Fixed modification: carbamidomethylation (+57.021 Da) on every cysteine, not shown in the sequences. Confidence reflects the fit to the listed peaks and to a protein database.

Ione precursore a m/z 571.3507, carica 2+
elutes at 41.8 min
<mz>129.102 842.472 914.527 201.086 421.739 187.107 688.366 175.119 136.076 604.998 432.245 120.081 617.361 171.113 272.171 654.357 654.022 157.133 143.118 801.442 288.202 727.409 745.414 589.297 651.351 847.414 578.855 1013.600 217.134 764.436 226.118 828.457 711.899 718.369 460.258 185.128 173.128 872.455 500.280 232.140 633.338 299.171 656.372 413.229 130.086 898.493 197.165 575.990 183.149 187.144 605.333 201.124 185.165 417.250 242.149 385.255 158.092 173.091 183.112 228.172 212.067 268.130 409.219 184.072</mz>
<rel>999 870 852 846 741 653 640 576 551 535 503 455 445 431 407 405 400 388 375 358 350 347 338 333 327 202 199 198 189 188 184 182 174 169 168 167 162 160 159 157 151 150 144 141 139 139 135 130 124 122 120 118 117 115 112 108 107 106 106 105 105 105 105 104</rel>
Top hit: KVLLVEVEGR [99%]
Modified residues: none
Elemental formula: C51H92N14O15
Calculated mass: 1140.6867 Da
Bonds covered: 8 of 9
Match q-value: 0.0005
Protein: ATPase BagA (bagA, P9WKX5)
Residues: 51-60
Protein's organism: Mycobacterium tuberculosis
Neutral mass: 1140.687 Da
Residues whose order the peaks leave open: V7-E8
Matched peaks:
| m/z | ion |
|---|---|
| 914.527 | y8 |
| 688.366 | y6 |
| 175.119 | y1 |
| 801.442 | y7 |
| 589.297 | y5 |
| 1013.600 | y9 |
| 460.258 | y4 |
| 232.140 | y2 |
| 158.092 | y1-NH3 |
| 228.172 | b2 |

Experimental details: The sample is from Mycobacterium tuberculosis TBR27. Sample details: material: inner membrane domain fraction; medium: Middlebrook 7H9 with OADC. Digestion was done with trypsin. Instrument: Q Exactive.